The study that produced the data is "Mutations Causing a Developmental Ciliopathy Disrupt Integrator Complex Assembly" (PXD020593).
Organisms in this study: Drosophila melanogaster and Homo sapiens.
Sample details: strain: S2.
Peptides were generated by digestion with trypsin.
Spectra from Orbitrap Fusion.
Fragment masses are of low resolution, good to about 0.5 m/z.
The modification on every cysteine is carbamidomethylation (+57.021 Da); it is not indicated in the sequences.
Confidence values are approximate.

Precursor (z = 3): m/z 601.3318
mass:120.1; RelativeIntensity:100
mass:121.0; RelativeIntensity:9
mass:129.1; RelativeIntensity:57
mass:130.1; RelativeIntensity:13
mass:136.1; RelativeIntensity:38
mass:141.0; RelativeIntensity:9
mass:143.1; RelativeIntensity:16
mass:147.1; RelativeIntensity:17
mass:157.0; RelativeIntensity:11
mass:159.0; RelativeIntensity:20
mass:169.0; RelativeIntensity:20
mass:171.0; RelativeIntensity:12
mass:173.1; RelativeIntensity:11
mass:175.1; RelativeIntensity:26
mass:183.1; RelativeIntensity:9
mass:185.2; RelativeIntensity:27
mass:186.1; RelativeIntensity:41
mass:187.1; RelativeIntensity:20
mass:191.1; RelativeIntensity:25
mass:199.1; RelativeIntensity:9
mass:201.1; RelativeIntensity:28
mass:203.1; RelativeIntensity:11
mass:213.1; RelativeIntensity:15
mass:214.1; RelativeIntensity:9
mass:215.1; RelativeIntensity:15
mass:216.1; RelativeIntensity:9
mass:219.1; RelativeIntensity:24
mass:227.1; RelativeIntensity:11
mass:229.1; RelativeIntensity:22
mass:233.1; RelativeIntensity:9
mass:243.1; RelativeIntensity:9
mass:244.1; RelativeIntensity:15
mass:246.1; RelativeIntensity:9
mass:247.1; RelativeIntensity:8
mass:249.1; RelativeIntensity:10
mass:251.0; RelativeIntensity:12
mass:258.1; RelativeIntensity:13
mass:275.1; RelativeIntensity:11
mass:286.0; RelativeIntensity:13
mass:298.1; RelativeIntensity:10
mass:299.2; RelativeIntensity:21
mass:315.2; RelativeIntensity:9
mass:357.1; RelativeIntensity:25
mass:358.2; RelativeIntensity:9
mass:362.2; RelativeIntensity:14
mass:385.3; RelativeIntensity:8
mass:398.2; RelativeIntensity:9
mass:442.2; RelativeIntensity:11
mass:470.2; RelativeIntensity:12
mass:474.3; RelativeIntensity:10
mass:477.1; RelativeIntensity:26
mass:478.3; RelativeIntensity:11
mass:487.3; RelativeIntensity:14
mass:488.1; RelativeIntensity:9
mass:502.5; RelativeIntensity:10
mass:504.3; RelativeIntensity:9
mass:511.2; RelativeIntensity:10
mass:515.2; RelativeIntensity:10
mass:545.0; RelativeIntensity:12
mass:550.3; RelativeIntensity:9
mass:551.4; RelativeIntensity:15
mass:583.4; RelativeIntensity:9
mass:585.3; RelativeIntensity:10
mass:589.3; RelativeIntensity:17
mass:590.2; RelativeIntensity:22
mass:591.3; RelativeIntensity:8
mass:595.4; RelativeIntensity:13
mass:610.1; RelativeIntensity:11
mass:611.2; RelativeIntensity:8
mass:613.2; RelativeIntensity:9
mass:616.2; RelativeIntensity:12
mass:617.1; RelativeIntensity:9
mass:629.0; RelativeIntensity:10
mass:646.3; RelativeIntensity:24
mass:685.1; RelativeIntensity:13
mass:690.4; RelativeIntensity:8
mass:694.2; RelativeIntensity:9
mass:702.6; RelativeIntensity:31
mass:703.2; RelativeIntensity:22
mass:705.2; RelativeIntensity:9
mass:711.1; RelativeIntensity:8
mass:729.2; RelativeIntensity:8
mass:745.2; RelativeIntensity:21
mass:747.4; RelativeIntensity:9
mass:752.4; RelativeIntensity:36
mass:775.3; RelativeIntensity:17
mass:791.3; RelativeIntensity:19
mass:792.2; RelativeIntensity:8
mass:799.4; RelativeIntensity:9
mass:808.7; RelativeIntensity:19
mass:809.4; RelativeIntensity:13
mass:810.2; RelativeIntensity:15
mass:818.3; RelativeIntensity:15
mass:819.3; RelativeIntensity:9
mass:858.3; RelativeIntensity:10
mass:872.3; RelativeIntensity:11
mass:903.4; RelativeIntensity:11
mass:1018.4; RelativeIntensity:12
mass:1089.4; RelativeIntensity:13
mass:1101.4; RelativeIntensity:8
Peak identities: 175.1 is y1 +R | 474.3 is y4 +VLS | 589.3 is y5 +D | 775.3 is y6 +W | 903.4 is y7 +K | 1018.4 is y8 +D | 646.3 is y11 2+ +TTA | 702.6 is y12 2+ +I | 752.4 is y13 2+ +V | 186.1 is b2 +GQ | 299.2 is b3 +L | 398.2 is b4 +V | 511.2 is b5 +I | 159.0 is imm(W)
Top hit: GQLVITTADKWDVLSR (prob. 0.99)
Mods: none
Theoretical neutral mass: 1800.9734 Da
Precursor mass error: +0.1 ppm
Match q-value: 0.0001
Source protein: U5 small nuclear ribonucleoprotein 200 kDa helicase (Brr2, Q9VUV9)
Protein positions: 1421-1436
Species: Drosophila melanogaster
Neutral mass: 1800.974 Da
Order not fixed by the main ion series: G1-Q2, T6-A8, V13-S15